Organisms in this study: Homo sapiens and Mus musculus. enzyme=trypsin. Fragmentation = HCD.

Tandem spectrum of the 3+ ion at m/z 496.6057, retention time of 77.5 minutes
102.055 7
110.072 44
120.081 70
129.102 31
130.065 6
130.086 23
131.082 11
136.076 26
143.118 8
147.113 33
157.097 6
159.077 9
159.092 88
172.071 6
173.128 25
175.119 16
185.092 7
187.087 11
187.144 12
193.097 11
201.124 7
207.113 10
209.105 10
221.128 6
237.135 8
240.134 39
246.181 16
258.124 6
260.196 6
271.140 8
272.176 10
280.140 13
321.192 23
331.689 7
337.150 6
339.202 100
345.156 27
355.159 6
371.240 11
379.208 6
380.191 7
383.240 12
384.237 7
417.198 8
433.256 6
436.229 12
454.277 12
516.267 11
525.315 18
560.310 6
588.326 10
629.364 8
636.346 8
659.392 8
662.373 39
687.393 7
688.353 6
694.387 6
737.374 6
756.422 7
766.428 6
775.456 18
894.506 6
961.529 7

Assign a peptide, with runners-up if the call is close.
  VDGIAAWIHAAHVK [90%]

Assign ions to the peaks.
| m/z | ion |
|---|---|
| 147.113 | y1 |
| 246.181 | y2 |
| 383.240 | y3 |
| 454.277 | y4 |
| 525.315 | y5 |
| 662.373 | y6 |
| 331.689 | y6^2 |
| 775.456 | y7 |
| 961.529 | y8 |
| 129.102 | y1-18 |
| 130.086 | y1-17 |
| 280.140 | int(HAA) |
| 379.208 | int(AAHV) |
| 417.198 | int(HAAH) |
| 110.072 | imm. H |
| 159.092 | imm. W |

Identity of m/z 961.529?
At m/z 961.529 the ion is y8, which denotes the last 8 residues (WIHAAHVK), charge 1+.

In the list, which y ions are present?
y1, y2, y3, y4, y5, y6, y7 and y8.

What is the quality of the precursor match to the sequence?
Using the theoretical m/z of 496.6088, one obtains an error of -6.2 ppm.

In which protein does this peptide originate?
Retrovirus-related Pol polyprotein (Pol, P10400, Mus musculus), residues 74 to 87 (not unique: other genes encoding it, 5).